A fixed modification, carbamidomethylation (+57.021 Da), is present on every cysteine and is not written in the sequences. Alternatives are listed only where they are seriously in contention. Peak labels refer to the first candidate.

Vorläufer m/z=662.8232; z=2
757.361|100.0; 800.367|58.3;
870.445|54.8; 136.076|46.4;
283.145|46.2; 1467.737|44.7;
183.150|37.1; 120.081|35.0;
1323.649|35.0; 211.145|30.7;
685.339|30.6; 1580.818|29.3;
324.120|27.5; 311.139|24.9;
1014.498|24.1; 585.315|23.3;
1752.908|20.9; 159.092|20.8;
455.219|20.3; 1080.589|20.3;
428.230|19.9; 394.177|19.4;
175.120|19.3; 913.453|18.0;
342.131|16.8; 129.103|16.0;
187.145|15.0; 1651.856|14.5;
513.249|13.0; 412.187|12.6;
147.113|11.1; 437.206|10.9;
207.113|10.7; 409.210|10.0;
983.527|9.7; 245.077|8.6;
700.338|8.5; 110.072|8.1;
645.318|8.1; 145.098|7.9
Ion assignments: y1 +R (175.120), y7 (685.339), y8 +N(+0.98) (800.367), y9 +I (913.453), y10 +T (1014.498), b2 +FY (311.139), b3 +T (412.187), b3-18 (394.177), a2 (283.145), F immonium (120.081), Y immonium (136.076)
Proposed peptide: FYTIN(+0.98)GANGNPR
Match probability: 85%
Modified residues: deamidation on N5 | Calculated monoisotopic mass: 1323.6208 Da | Precursor mass error: +8.4 ppm | Precursor neutral mass: 1323.632 Da | Residues whose order the peaks leave open: F1-Y2, G6-P11

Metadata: This one is from Sordaria macrospora. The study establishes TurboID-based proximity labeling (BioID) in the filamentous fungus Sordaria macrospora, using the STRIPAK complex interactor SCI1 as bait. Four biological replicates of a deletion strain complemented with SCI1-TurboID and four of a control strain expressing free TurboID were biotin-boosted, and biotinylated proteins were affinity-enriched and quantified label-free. Sample conditions: material: mycelium; medium: Sordaria Westergaard's medium with 50 nM biotin and 40 mg/L arginine; time: 4 days growth; treatment: biotin boost 10 µM, 30 min; extract: biotin affinity purification (Strep-Tactin). The digesting enzyme was trypsin. The spectra were recorded on Q Exactive HF. Multiply charged fragments may be listed at their singly charged m/z, since the data were charge-deconvoluted.